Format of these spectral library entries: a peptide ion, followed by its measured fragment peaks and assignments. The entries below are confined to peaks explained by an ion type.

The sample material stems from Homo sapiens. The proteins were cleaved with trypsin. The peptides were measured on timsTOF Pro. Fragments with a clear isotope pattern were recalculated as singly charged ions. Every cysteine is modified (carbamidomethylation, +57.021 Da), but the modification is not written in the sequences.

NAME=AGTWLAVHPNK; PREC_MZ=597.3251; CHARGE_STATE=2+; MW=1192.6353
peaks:
778.458; 999 = y(7) | 665.373; 963 = y(6) | 358.207; 395 = y(3) | 1193.644; 321 = precursor | 964.537; 291 = y(8) | 495.265; 272 = y(4) | 594.336; 246 = y(5) | 421.254; 144 = int. LAVH
477.255; 132 = y(4)-H2O | 388.196; 124 = a(4) | 511.268; 109 = b(5)-H2O | 1047.579; 96 = y(9)-H2O | 501.283; 92 = a(5) | 529.278; 87 = b(5) | 483.273; 85 = y(8)++ isotope | 600.314; 81 = b(6)
947.510; 76 = y(8)-NH3 | 482.772; 74 = y(8)++ | 308.169; 72 = int. AVH | 836.444; 72 = b(8) | 345.153; 55 = int. GTW | 1065.580; 52 = y(9) | 818.430; 52 = b(8)-H2O | 761.435; 49 = y(7)-NH3
288.135; 49 = int. TW | 260.138; 47 = int. TW-CO | 681.374; 43 = b(7)-H2O | 648.352; 41 = y(6)-NH3 | 582.302; 38 = b(6)-H2O | 327.142; 36 = int. GTW-H2O | 1104.595; 31 = y(10)-H2O | 671.389; 28 = a(7)
341.178; 28 = y(3)-NH3 | 515.264; 27 = b(10)-H2O++ | 699.377; 26 = b(7) | 270.122; 26 = int. TW-H2O | 340.196; 24 = y(3)-H2O | 416.196; 24 = b(4) | 572.316; 23 = a(6)
END
Conf.: very high, 99%

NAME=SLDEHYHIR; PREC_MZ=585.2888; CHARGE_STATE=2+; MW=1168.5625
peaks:
1169.571; 999 = precursor | 969.456; 480 = y(7) | 588.325; 334 = y(4) | 725.384; 300 = y(5) | 854.427; 190 = y(6) | 1082.538; 97 = y(8) | 582.254; 93 = b(5) | 836.415; 75 = y(6)-H2O
745.317; 68 = b(6) | 554.256; 59 = a(5) | 882.376; 56 = b(7) | 952.430; 51 = y(7)-NH3 | 316.148; 45 = b(3) | 288.201; 41 = y(2) | 717.323; 36 = a(6) | 995.460; 30 = b(8)
408.235; 25 = y(3)-NH3 | 382.133; 22 = int. DEH | 708.358; 22 = y(5)-NH3 | 571.299; 21 = y(4)-NH3 | 445.192; 17 = b(4) | 545.199; 16 = int. DEHY | 837.408; 14 = y(6)-NH3 | 727.305; 14 = b(6)-H2O
267.107; 13 = int. EH | 1064.524; 13 = y(8)-H2O
END
Conf.: very high, 99%